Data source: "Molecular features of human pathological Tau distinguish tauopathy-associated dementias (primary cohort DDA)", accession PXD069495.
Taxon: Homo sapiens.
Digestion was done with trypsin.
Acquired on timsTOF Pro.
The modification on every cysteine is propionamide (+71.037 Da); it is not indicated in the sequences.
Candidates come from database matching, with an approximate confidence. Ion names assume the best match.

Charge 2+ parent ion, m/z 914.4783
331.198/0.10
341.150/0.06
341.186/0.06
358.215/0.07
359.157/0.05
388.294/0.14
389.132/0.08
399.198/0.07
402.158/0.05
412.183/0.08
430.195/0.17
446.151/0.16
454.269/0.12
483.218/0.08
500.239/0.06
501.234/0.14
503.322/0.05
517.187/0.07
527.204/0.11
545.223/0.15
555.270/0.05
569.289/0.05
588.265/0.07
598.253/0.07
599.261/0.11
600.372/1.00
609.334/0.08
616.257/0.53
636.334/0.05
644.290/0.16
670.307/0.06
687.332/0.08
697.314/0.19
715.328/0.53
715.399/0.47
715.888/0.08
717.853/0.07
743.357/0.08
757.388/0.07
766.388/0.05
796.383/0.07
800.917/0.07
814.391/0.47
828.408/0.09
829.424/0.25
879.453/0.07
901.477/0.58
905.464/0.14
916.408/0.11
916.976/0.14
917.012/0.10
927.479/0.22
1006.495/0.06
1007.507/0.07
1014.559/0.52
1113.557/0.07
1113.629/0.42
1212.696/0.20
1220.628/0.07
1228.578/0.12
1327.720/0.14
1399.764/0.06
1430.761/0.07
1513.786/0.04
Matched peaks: {"359.157": "internal VGSD", "388.294": "y3+", "389.132": "internal SDAD", "412.183": "b5-H2O+", "430.195": "b5+", "454.269": "internal PDKL", "483.218": "b6-H2O+", "501.234": "b6+", "503.322": "y4+", "588.265": "a7+", "598.253": "b7-H2O+", "600.372": "y5+", "616.257": "b7+", "687.332": "a8+", "697.314": "b8-H2O+", "715.328": "b8+", "715.399": "y6+", "757.388": "y13++", "796.383": "b9-H2O+", "800.917": "y14++", "814.391": "b9+", "829.424": "y15++", "901.477": "y7+", "905.464": "parent-H2O++", "927.479": "b10+", "1014.559": "y8+", "1113.557": "b11+", "1113.629": "y9+", "1212.696": "y10+", "1228.578": "b12+", "1327.720": "y11+", "1513.786": "y13+"}
Match: AVGSDADVVIWDPDKLK
Chance of being right: 0.99
Alternative assignments: n/a
PTMs: none
Theoretical neutral mass: 1826.9414 Da
Bonds covered: 13 of 16
Protein match: Dihydropyrimidinase-related protein 1 (CRMP1, Q14194)
Termini: one end was not made by the enzyme
Stretches of unproven order: A1-V2, K15-K17